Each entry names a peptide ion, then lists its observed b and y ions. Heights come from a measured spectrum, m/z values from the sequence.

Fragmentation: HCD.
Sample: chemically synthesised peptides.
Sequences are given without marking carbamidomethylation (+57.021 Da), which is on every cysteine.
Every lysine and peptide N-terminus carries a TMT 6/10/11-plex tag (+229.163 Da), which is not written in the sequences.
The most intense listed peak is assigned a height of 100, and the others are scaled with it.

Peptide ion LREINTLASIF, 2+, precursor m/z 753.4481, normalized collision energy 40
-----
166.086; 21 y1,
279.170; 13 y2,
343.254; 8 b1,
428.266; 26 b5(2+),
478.790; 100 b6(2+),
535.332; 97 b7(2+),
570.851; 95 b8(2+),
614.367; 30 b9(2+),
628.398; 7 b3,
741.482; 5 b4,
855.525; 13 b5,
956.573; 22 b6,
1069.657; 13 b7,
1140.694; 9 b8,
1227.726; 12 b9
-----

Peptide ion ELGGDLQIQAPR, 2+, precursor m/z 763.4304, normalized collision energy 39
-----
175.119; 21 y1,
272.172; 39 y2,
343.209; 20 y3,
359.213; 98 b1,
472.297; 24 b2,
529.318; 12 b3,
584.352; 7 y5,
586.340; 8 b4,
701.367; 100 b5,
712.410; 6 y6,
814.451; 29 b6,
825.494; 63 y7,
940.521; 3 y8,
942.509; 48 b7,
997.543; 5 y9,
1054.564; 19 y10,
1055.593; 16 b8,
1167.648; 22 y11,
1183.652; 5 b9,
1254.689; 2 b10,
1351.742; 3 b11
-----

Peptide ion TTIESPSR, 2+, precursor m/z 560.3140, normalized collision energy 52
-----
175.119; 100 y1,
331.218; 34 b1,
359.204; 19 y3,
432.266; 58 b2,
446.236; 38 y4,
545.350; 33 b3,
575.278; 8 y5,
674.392; 35 b4,
761.424; 7 b5,
789.410; 6 y7
-----

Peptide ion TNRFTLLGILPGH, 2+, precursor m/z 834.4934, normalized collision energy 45
-----
156.077; 100 y1,
213.098; 38 y2,
310.151; 21 y3,
331.218; 7 b1,
445.261; 5 b2,
481.785; 4 b6(2+),
538.327; 5 b7(2+),
566.837; 10 b8(2+),
601.362; 3 b3,
849.478; 2 b5,
962.562; 3 b6,
1132.668; 12 b8,
1245.752; 3 b9
-----

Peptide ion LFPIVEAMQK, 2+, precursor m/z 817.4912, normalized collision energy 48
-----
343.254; 100 b1,
376.276; 22 y1,
490.323; 40 b2,
504.334; 12 y2,
587.375; 6 b3,
635.375; 7 y3,
700.460; 8 b4,
706.412; 6 y4,
799.528; 3 b5,
835.455; 4 y5,
928.570; 2 b6,
934.523; 3 y6
-----